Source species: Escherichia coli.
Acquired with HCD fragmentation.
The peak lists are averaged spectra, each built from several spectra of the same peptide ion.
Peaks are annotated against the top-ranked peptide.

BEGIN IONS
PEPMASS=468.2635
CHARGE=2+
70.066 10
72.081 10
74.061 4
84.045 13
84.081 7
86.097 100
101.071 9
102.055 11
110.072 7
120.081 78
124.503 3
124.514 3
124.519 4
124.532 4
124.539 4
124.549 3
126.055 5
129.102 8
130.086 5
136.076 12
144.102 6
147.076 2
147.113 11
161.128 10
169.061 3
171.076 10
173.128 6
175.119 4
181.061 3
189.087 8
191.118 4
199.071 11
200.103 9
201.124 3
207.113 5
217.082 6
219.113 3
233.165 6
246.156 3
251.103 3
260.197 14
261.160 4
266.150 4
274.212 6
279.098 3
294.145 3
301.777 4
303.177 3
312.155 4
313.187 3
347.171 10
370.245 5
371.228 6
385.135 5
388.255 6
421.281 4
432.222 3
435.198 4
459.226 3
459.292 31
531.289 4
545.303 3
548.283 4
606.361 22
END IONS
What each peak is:
| m/z | ion |
|---|---|
| 147.11 | y(1) +K |
| 260.20 | y(2) +L |
| 388.26 | y(3) +Q |
| 459.29 | y(4) +A |
| 606.36 | y(5) +F |
| 217.08 | b(2) +ES |
| 129.10 | y(1)-H2O |
| 130.09 | y(1)-NH3 |
| 370.25 | y(3)-H2O |
| 371.23 | y(3)-NH3 |
| 199.07 | b(2)-H2O |
| 312.16 | b(3)-H2O |
| 459.23 | b(4)-H2O |
| 102.06 | a(1) |
| 189.09 | a(2) |
| 173.13 | int. SL-CO |
| 191.12 | int. FA-CO |
| 200.10 | int. AQ |
| 201.12 | int. SL |
| 219.11 | int. FA |
| 233.17 | int. LF-CO |
| 261.16 | int. LF |
| 313.19 | int. AQL |
| 347.17 | int. FAQ |
| 84.05 | Imm-E-H2O |
| 84.08 | Imm-K-NH3 |
| 86.10 | Imm-L/I |
| 101.07 | Imm-Q |
| 120.08 | Imm-F |
Best candidate: ESLFAQLK, firm, 99%
Monoisotopic mass: 934.5124 Da | Intensity explained: 71% | Backbone bonds with an ion: 6 of 7 | Protein's organism: Escherichia coli | Residues the ladder does not order: E1-S2